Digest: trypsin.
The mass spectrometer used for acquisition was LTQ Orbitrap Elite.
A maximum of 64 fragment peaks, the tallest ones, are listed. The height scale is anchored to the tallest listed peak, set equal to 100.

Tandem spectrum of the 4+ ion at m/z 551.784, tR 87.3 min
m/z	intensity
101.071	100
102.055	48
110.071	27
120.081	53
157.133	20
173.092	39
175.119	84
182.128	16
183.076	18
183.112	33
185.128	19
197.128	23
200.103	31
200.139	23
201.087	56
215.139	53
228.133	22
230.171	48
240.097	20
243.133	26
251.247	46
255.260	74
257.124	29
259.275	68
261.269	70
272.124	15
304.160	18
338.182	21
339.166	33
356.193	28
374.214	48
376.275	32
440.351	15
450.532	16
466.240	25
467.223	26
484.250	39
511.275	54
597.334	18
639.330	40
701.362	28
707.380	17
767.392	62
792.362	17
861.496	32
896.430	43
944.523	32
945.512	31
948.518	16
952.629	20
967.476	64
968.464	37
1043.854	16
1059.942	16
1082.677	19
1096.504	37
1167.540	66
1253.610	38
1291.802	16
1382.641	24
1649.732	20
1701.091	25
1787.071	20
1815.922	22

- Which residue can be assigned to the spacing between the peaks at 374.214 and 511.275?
  Gap of 137.061 observed, consistent with residue mass 137.059 for histidine (H).

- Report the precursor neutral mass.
  2203.107 Da; that is (m/z − 1.00728) times 4.

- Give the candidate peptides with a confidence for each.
  QVQQLQAQLAEAEQQHAQR, very high

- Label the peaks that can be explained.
  101.071 → a(1)
175.119 → y(1)
1167.540 → y(10)
967.476 → y(8)
767.392 → y(6)
201.087 → AE internal
511.275 → y(4)
102.055 → imm E
374.214 → y(3)
896.430 → y(7)
639.330 → y(5)
173.092 → AE-CO internal
484.250 → b(4)
1096.504 → y(9)
339.166 → b(3)-NH3
200.103 → QA internal
257.124 → QQ internal
356.193 → b(3)
110.071 → imm H
467.223 → b(4)-NH3
466.240 → b(4)-H2O
200.139 → a(2)
228.133 → b(2)
338.182 → b(3)-H2O
157.133 → LA-CO internal
185.128 → LA internal
183.076 → AE-H2O internal
597.334 → b(5)
707.380 → b(6)-H2O
272.124 → AEA internal